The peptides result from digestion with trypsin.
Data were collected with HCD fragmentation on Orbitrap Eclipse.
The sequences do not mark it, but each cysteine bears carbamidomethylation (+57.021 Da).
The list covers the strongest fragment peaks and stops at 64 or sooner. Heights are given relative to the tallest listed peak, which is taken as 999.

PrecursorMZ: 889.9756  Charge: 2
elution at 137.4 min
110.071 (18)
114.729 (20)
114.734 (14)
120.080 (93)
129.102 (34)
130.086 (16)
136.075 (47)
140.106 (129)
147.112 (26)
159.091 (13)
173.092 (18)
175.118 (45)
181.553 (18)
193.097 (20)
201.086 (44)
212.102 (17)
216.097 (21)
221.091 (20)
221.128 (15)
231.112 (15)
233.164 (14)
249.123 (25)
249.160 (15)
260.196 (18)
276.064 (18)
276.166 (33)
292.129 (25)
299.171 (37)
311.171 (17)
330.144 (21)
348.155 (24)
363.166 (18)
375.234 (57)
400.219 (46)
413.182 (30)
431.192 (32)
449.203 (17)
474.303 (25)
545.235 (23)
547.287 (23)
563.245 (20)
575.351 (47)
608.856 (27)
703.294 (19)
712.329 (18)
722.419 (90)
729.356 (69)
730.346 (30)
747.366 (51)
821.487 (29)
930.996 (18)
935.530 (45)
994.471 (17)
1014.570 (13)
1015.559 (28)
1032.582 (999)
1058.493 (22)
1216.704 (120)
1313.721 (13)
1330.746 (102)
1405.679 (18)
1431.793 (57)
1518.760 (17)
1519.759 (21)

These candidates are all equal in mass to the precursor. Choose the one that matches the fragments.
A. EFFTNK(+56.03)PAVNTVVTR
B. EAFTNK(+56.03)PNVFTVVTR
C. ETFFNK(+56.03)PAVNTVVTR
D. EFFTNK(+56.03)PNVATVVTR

B (EAFTNK(+56.03)PNVFTVVTR).

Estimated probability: 0.90
Explained peaks: y1 at 175.12 | y2 at 276.17 | y3 at 375.23 | y4 at 474.30 | y5 at 575.35 | y6 at 722.42 | y7 at 821.49 | y8 at 935.53 | y9 at 1032.58 | y10 at 1216.70 | y10++ at 608.86 | y11 at 1330.75 | y12 at 1431.79 | b2 at 201.09 | b3 at 348.16 | b4 at 449.20 | b5 at 563.25 | b6 at 747.37 | y9-H2O at 1014.57 | y9-NH3 at 1015.56 | y11-NH3 at 1313.72 | b3-H2O at 330.14 | b4-H2O at 431.19 | b5-H2O at 545.24 | b6-H2O at 729.36 | b6-NH3 at 730.35 | a2 at 173.09 | int. PN at 212.10 | int. TN at 216.10 | int. FT-CO at 221.13 | int. FT-H2O at 231.11 | int. FT at 249.12 | int. NK(+56.03) at 299.17 | int. PNV at 311.17 | int. FTN at 363.17 | int. TNK(+56.03) at 400.22 | int. FTNK(+56.03) at 547.29 | imm. F at 120.08